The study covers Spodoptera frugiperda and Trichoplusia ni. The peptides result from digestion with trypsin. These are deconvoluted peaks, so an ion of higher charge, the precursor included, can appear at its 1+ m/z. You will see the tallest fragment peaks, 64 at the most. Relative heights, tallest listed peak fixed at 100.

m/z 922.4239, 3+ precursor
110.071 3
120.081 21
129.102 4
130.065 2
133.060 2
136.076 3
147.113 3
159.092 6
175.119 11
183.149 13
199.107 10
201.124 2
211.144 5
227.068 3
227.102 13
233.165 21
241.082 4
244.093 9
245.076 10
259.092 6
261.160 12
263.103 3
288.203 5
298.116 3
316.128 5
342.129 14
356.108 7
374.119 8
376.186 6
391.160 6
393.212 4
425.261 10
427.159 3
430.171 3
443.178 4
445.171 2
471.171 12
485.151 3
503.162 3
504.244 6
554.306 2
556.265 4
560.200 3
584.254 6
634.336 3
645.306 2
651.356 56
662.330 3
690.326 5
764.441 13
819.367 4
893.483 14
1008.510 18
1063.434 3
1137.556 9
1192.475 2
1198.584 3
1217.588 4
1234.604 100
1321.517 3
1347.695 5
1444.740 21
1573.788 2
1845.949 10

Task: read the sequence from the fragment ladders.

The neutral mass of the precursor (m/z 922.4239, 3+) is 2764.250 Da.

y-ion series, C-terminus onward, starting at 19.018 (water plus a proton):
y1 175.119: +156.101 = R
y2 288.203: +113.084 = L/I
y3 425.261: +137.058 = H
y4 554.306: +129.045 = E
y5 651.356: +97.050 = P
y6 764.441: +113.085 = L/I
y7 893.483: +129.042 = E
y8 1008.510: +115.027 = D
y9 1137.556: +129.046 = E
y10 1234.604: +97.048 = P
y11 1347.695: +113.091 = L/I
y12 1444.740: +97.045 = P
y13 1573.788: +129.048 = E
Gap between the last y ion and the whole peptide (MH+): 1191.47 = residues left unassigned

Stepping through the b ions from the N-terminus, beginning from a proton (1.007):
b2 261.160: +260.153 = maybe F + L/I; order not shown
b3 376.186: +115.026 = D
b4 504.244: +128.058 = Q
b5 690.326: +186.082 = W
b6 819.367: +129.041 = E
b8 1063.434: +244.067 = maybe D + E; order not shown
b9 1192.475: +129.041 = E
b10 1321.517: +129.042 = E

That gives <gap 260.153>DQWE<gap 244.067>EEPLPEDELPEHLR; these steps do not settle the rest. I and L are not distinguished.

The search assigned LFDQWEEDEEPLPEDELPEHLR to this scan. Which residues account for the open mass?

The gap of 260.153 is LF, calculated 260.152.
The gap of 244.067 is ED, calculated 244.070.
Peptide mass: 2764.250 Da (calculated).

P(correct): 99%
Fragment assignments:
- Imm-H, 110.071
- Imm-F, 120.081
- Imm-W, 159.092
- y1, 175.119
- internal PL-28, 183.149
- internal EP-28, 199.107
- internal PL, 211.144
- internal ED-18, 227.068
- internal EP, 227.102
- a2, 233.165
- internal EE-18, 241.082
- internal DQ, 244.093
- internal ED, 245.076
- internal EE, 259.092
- b2, 261.160
- internal FD, 263.103
- y2, 288.203
- internal WE-18, 298.116
- internal WE, 316.128
- internal PED, 342.129
- internal EED-18, 356.108
- internal EED, 374.119
- b3, 376.186
- internal FDQ, 391.160
- y3, 425.261
- internal WEE-18, 427.159
- internal DQW, 430.171
- internal WEE, 445.171
- internal DEEP, 471.171
- internal EEDE, 503.162
- b4, 504.244
- y4, 554.306
- internal WEED, 560.200
- internal PEDEL, 584.254
- y5-17, 634.336
- y5, 651.356
- a5, 662.330
- b5, 690.326
- y6, 764.441
- b6, 819.367
- y7, 893.483
- y8, 1008.510
- b8, 1063.434
- y9, 1137.556
- b9, 1192.475
- y10-17, 1217.588
- y10, 1234.604
- b10, 1321.517
- y11, 1347.695
- y12, 1444.740
- y13, 1573.788